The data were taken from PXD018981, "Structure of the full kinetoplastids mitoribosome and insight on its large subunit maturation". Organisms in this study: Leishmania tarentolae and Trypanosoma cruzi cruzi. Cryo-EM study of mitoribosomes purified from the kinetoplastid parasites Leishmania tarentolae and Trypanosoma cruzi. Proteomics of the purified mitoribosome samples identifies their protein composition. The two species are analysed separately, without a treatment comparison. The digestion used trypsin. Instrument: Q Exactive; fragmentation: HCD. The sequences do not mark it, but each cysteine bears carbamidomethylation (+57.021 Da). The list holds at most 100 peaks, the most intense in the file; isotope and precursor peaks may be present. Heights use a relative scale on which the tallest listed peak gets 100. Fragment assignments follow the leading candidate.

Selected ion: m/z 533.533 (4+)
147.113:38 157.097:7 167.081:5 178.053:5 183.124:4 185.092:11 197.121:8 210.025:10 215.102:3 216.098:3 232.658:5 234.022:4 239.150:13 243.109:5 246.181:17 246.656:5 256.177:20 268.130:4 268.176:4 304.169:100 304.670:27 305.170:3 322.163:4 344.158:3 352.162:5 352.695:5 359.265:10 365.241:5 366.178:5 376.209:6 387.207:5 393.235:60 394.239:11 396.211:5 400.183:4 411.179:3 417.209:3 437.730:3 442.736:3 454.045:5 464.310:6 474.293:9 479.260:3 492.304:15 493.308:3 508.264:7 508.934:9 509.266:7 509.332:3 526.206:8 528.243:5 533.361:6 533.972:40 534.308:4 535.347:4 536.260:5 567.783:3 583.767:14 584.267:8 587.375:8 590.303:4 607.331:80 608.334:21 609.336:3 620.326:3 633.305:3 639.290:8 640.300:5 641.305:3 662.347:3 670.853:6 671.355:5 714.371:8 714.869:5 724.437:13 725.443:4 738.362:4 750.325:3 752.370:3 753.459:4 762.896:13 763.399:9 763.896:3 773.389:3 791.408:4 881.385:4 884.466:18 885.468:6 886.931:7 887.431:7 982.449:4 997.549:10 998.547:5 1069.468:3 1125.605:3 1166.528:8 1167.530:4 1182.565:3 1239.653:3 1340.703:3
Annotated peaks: y1 at 147.113, internal PS-CO at 157.097, internal PS-H2O at 167.081, internal PS at 185.092, b3(2+) at 197.121, internal VD at 215.102, internal TN at 216.098, b2-NH3 at 239.150, internal NQ at 243.109, y2 at 246.181, b4(2+) at 246.656, b2 at 256.177, b5(2+) at 304.169, b5(2+) isotope at 304.670, b5(2+) 2nd isotope at 305.170, internal TNQ at 344.158, internal HVD at 352.162, b6(2+) at 352.695, y3 at 359.265, a3 at 365.241, internal HLD at 366.178, b3-NH3 at 376.209, b7-H2O(2+) at 387.207, b3 at 393.235, b3 isotope at 394.239, b7(2+) at 396.211, internal PSTN at 400.183, internal LCH at 411.179, b8-H2O(2+) at 437.730, y7(2+) at 442.736, a4 at 464.310, y4 at 474.293, internal HLDI at 479.260, b4 at 492.304, b4 isotope at 493.308, internal RHVD at 508.264, y13(3+) at 508.934, y13(3+) isotope at 509.266, internal CHLD at 526.206, internal PSTNQ at 528.243, b10(2+) at 567.783, y5 at 587.375, b5-NH3 at 590.303, b5 at 607.331, b5 isotope at 608.334, b5 2nd isotope at 609.336, y10(2+) at 620.326, b17(3+) at 662.347, y11(2+) at 670.853, y11(2+) isotope at 671.355, y12(2+) at 714.371, y12(2+) isotope at 714.869, y6 at 724.437, y6 isotope at 725.443, y13(2+) at 762.896, y13(2+) isotope at 763.399, y13(2+) 2nd isotope at 763.896, b7 at 791.408, y7 at 884.466, y7 isotope at 885.468, b15(2+) at 886.931, b15(2+) isotope at 887.431, y8 at 997.549, y8 isotope at 998.547, y9 at 1125.605, y10 at 1239.653, y11 at 1340.703
Candidate sequences: {"VRHVDPSTNQLCHLDIVK": 0.99}
Chemical formula: C91H151N29O28S
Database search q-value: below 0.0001
Neutral mass: 2130.103 Da
Residues the ladder does not order: V1-R2